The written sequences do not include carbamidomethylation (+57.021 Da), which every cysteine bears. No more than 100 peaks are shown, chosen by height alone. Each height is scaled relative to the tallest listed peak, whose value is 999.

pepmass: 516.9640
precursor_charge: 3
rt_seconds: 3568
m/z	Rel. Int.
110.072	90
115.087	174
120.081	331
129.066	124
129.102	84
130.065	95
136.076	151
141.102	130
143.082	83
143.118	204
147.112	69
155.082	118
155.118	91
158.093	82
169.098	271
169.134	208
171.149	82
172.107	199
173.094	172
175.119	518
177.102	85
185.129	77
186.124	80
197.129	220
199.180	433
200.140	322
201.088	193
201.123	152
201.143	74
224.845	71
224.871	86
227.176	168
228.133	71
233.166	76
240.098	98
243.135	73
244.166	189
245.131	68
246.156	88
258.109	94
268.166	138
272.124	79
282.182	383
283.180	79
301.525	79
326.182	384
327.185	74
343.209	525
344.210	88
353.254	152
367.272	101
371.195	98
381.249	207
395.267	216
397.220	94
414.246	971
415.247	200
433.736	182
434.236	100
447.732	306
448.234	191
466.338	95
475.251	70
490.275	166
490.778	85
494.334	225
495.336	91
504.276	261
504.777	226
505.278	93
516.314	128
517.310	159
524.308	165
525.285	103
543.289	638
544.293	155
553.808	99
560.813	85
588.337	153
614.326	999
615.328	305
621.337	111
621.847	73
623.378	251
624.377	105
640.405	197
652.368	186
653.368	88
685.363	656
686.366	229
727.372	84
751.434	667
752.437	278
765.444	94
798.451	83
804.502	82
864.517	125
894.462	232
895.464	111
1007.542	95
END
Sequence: VPALIEQLAAEAPAR
Confidence in the match: confident
Mods: none; Molecular formula: C69H117N19O21; Calculated mass: 1547.8671 Da; Measured neutral mass: 1547.870 Da
Annotated peaks:
115.087	AA-CO internal
141.102	PA-CO internal
143.082	AA internal
158.093	y1-NH3
169.098	PA internal
169.134	a2
172.107	y3 2+
173.094	AE-CO internal
175.119	y1
185.129	AL internal
197.129	b2
199.180	LI-CO internal
201.088	AE internal
227.176	LI internal
240.098	EQ-H2O internal
243.135	IE internal
246.156	y2
258.109	EQ internal
268.166	b3
272.124	AAE internal
282.182	PAL internal
326.182	y3-NH3
327.185	y3-NH3 isotope
343.209	y3
344.210	y3 isotope
353.254	a4
371.195	IEQ internal
381.249	b4
395.267	PALI internal
397.220	y4-NH3
414.246	y4
415.247	y4 isotope
466.338	a5
494.334	b5
495.336	b5 isotope
524.308	PALIE internal
543.289	y5
544.293	y5 isotope
614.326	y6
615.328	y6 isotope
623.378	b6
624.377	b6 isotope
652.368	PALIEQ internal
653.368	PALIEQ internal isotope
685.363	y7
686.366	y7 isotope
751.434	b7
752.437	b7 isotope
798.451	y8
864.517	b8

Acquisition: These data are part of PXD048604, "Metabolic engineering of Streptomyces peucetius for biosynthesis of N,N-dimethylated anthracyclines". Sampled organism(s): Streptomyces peucetius subsp. caesius. Protease: trypsin. How were the spectra acquired? On Q Exactive HF, using HCD.